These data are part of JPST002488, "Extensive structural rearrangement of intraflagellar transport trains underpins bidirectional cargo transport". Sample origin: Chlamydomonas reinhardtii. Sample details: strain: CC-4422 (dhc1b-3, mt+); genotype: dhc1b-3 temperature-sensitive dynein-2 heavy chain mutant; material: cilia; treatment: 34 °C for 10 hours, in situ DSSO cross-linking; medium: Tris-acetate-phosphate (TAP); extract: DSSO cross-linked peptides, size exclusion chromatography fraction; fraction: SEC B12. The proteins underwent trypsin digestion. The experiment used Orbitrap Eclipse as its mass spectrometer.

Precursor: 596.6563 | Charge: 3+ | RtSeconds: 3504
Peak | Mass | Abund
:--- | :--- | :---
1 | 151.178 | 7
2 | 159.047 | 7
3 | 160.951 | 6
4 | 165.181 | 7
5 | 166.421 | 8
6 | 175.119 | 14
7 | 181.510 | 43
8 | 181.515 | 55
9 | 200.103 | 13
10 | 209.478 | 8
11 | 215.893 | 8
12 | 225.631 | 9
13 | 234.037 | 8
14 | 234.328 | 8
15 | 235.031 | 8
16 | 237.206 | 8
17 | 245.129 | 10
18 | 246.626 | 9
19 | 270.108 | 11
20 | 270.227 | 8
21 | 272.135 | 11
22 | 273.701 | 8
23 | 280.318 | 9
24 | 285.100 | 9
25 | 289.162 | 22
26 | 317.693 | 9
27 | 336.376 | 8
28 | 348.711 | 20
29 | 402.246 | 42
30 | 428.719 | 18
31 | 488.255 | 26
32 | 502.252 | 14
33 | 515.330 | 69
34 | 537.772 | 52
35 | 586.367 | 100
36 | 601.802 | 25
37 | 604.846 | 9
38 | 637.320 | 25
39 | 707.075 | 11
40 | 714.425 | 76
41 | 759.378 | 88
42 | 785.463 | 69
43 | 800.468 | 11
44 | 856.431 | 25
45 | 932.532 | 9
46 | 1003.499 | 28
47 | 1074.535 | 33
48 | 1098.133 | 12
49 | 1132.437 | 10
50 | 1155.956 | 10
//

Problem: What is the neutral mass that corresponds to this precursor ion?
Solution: That works out to 1786.947 Da: (m/z − 1.00728) × 3.

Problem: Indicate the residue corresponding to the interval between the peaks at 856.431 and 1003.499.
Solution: Here the gap is 147.068, a match for phenylalanine (F) with its residue mass of 147.068.

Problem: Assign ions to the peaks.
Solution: y1+ +R 175.119, y2+ +N 289.162, y3+ +I 402.246, y4+ +L 515.330, y5+ +A 586.367, y6+ +Q 714.425, y7+ +A 785.463, y8+ +F 932.532, b7+ 759.378, b8+ +P 856.431, b8++ 428.719, b9+ +F 1003.499, b9++ 502.252, b10+ +A 1074.535, b10++ 537.772, b11++ +Q 601.802, b12++ +A 637.320, y2-NH3+ 272.135, AQ internal 200.103, PF internal 245.129, PGD internal 270.108

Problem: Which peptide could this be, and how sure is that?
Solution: FSVRPGDPFAQALINR
Confidence: near certain
Alternatives: none

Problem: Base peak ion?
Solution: m/z 586.367: y5+, the last 5 residues (ALINR), charge 1+.

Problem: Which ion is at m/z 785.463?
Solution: The peak at m/z 785.463 is the ion y7+, which here means the last 7 residues (AQALINR), charge 1+.